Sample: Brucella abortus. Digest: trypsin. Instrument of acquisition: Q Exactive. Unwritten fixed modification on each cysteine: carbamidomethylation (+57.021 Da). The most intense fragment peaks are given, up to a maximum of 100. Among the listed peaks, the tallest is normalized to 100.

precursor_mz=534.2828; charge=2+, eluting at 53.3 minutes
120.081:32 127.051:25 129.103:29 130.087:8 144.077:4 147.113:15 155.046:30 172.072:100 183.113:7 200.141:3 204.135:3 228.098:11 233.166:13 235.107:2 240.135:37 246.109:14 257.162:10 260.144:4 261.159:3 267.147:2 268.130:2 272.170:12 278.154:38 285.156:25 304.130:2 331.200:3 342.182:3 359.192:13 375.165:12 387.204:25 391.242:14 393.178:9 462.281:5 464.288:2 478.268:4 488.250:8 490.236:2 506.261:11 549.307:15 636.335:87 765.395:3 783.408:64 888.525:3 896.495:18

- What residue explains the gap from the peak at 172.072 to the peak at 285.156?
  They sit 113.084 apart, and that matches leucine or isoleucine (L/I) (residue mass 113.084).

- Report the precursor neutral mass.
  Subtract 1.00728 from the m/z and multiply the result by 2: 1066.551 Da.

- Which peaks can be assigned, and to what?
  147.113	y1 +K
278.154	y2 +M
391.242	y3 +I
549.307	y5 +SA
636.335	y6 +S
783.408	y7 +F
896.495	y8 +L
172.072	b2 +GN
285.156	b3 +L
129.103	y1-H2O
130.087	y1-NH3
260.144	y2-H2O
765.395	y7-H2O
155.046	b2-NH3
267.147	b3-H2O
268.130	b3-NH3
144.077	a2
257.162	a3
228.098	SSA-H2O internal
233.166	LF-CO internal
235.107	FS internal
246.109	SSA internal
261.159	LF internal
359.192	SSAI internal
393.178	FSSA internal
120.081	imm(F)

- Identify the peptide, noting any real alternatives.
  GNLFSSAIMK
Estimated probability: 0.99
Could also be: nothing close

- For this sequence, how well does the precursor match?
  +2.7 ppm, based on a calculated m/z of 534.2813.

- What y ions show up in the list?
  y1, y2, y3, y5, y6, y7 and y8.